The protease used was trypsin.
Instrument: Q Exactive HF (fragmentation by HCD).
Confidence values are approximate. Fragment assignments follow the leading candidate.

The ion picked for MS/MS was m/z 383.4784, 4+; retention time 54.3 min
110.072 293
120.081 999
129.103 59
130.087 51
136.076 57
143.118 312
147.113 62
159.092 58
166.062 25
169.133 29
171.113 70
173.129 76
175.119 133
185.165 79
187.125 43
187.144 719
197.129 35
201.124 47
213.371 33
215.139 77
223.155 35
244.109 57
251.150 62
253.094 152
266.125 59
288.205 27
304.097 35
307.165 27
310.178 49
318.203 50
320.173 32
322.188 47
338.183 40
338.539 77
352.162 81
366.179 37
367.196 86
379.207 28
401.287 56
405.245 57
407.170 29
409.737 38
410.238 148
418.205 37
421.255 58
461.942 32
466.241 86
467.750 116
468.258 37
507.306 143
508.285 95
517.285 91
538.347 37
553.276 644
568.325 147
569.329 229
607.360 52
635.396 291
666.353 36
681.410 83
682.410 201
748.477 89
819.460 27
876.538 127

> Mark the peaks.
immonium F = 120.08, immonium H = 110.07, y5 = 635.40, y8²⁺ = 507.31, y1 = 175.12, y7 = 876.54, y6 = 748.48, int SIHQ = 466.24, y8³⁺ = 338.54, y10³⁺ = 405.25, y3 = 401.29, y10²⁺ = 607.36, y5²⁺ = 318.20, int SIH = 338.18, y4 = 538.35, int SIH-H2O = 320.17, y12³⁺ = 461.94, int IHQ = 379.21, y2 = 288.21

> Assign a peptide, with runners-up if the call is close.
FGISIHQIPHLLR 99%